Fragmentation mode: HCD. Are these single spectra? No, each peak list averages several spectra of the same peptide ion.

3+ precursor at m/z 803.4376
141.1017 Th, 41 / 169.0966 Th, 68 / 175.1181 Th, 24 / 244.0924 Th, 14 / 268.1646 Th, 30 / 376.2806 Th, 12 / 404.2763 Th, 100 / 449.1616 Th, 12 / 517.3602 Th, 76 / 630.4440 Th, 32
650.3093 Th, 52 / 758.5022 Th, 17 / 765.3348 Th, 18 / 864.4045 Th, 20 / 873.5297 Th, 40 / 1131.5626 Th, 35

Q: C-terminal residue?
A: R, that is, arginine.

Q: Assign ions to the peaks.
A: y1 +R 175.1181; y5 650.3093; y6 +D 765.3348; y7 +V 864.4045; y10 +PAV 1131.5626; b1 +[+304.2054]-V 404.2763; b2 +L 517.3602; b3 +L 630.4440; b4 +Q 758.5022; b5 +D 873.5297; y3-NH3 449.1616; a1 376.2806; internal PA-CO 141.1017; internal PA 169.0966; internal QD 244.0924; internal VPA 268.1646

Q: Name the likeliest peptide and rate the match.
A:
* [+304.2054]-VLLQDFTGVPAVVDLAC[+57.0215]MR (0.99)

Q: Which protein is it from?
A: Aconitate hydratase 1 (ACO1, Q42560), residues 87 to 105; it is shared, with other genes numbering 1.